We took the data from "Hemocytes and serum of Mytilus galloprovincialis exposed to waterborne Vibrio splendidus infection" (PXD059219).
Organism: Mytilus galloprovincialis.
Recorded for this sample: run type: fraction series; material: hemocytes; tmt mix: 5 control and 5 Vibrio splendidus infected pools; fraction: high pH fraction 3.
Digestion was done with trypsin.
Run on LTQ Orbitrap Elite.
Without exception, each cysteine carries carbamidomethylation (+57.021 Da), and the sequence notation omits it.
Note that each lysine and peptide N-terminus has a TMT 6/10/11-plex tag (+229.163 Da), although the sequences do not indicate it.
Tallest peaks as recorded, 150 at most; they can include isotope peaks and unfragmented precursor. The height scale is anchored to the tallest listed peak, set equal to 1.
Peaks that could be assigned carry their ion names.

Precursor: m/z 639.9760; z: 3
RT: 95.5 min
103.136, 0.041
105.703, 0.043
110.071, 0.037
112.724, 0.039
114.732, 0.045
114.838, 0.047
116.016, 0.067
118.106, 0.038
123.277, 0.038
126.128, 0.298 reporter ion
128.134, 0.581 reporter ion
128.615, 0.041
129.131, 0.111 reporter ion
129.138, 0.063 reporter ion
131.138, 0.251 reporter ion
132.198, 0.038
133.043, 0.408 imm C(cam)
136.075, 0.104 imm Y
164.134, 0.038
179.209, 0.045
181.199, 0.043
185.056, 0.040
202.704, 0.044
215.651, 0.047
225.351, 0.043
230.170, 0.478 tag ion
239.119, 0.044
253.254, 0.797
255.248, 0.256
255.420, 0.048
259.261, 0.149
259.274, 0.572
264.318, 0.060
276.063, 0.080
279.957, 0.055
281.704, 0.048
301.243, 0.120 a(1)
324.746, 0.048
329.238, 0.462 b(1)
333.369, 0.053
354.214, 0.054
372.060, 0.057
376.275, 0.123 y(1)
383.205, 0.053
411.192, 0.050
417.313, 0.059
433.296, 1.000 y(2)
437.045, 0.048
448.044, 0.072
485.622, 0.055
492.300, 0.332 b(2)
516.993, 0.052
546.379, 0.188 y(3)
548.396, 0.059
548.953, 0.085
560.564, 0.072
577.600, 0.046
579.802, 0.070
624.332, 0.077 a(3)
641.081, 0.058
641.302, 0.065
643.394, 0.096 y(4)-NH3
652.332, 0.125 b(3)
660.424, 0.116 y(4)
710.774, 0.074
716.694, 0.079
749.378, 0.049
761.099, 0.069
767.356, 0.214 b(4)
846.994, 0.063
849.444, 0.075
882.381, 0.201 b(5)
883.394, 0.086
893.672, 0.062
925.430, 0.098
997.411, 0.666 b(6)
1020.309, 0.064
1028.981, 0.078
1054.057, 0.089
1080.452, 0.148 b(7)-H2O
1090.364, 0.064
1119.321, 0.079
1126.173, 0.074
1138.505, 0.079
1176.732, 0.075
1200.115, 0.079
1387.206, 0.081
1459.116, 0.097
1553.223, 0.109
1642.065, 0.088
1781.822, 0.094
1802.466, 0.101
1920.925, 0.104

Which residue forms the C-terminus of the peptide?
It is lysine (K).

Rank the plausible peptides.
VYCDDDTCNLGK [0.99]

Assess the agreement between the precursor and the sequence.
+2.5 ppm, based on a calculated m/z of 639.9744.

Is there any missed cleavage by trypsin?
Zero.

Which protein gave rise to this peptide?
Putative C1q domain containing protein MgC1q5 (MgC1q5, F0V442), residues 24 to 35; it is shared, with other genes numbering 2.

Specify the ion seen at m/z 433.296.
The peak at m/z 433.296 belongs to y(2), i.e. the last 2 residues (GK), charge 1+.